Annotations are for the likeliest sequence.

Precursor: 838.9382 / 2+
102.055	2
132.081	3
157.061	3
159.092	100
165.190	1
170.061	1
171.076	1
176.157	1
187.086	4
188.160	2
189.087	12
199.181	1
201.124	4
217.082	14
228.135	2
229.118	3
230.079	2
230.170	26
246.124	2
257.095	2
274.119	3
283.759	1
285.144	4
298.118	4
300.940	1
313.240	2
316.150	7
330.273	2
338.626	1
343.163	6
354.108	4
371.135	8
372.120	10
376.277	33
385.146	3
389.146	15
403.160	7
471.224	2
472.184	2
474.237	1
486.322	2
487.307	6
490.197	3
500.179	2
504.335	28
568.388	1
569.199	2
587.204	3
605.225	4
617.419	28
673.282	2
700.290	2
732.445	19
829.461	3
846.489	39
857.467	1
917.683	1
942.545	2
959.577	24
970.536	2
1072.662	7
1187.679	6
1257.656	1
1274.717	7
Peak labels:
ion	m/z
y1 +K[+229.1629]	376.28
y2 +Q	504.34
y3 +L	617.42
y4 +D	732.45
y5 +N	846.49
y6 +L	959.58
y7 +L	1072.66
y8 +D	1187.68
y9 +S	1274.72
b2 +SE	217.08
b3 +W	403.16
b4 +S	490.20
b5 +D	605.23
y2-H2O	486.32
y2-NH3	487.31
y5-NH3	829.46
y6-NH3	942.55
b3-H2O	385.15
b4-H2O	472.18
b5-H2O	587.20
b6-H2O	700.29
a2	189.09
internal-DL-CO	201.12
internal-LN	228.14
internal-DL	229.12
internal-ND	230.08
internal-WS-CO	246.12
internal-WS	274.12
internal-SDL	316.15
internal-LND	343.16
internal-WSD-H2O	371.14
internal-WSD	389.15
internal-NDLQ	471.22
immonium E	102.06
immonium W	159.09
intact tag	230.17
Ranked matches:
#1 SEWSDLLNDLQK[+229.1629], 99%
Elemental formula: C71[13C]4H118N17[15N]O25; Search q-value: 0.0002; Protein: ATP-dependent 6-phosphofructokinase, muscle type (Pfkm, P47857); Residues: 130-141; Taxon: Mus musculus; Precursor neutral mass: 1675.862 Da; Residues whose order the peaks leave open: S1-E2

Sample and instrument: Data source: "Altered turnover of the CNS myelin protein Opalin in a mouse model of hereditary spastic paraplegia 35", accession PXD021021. Sample origin: Mus musculus. The study asks how loss of fatty acid 2-hydroxylase (FA2H), the cause of spastic paraplegia 35, changes the protein make-up of central nervous system myelin. Brain myelin from wild-type and FA2H knockout mice aged 6, 13 and 17 months was compared by TMT-labelled quantitative proteomics. Conditions of this sample: material: brain myelin; mixed conditions: wild type and FA2H knockout at 6, 13 and 17 months. Digestion was done with trypsin. MS instrument: LTQ Orbitrap Velos. The software merged each recognised isotope cluster into one peak at charge 1.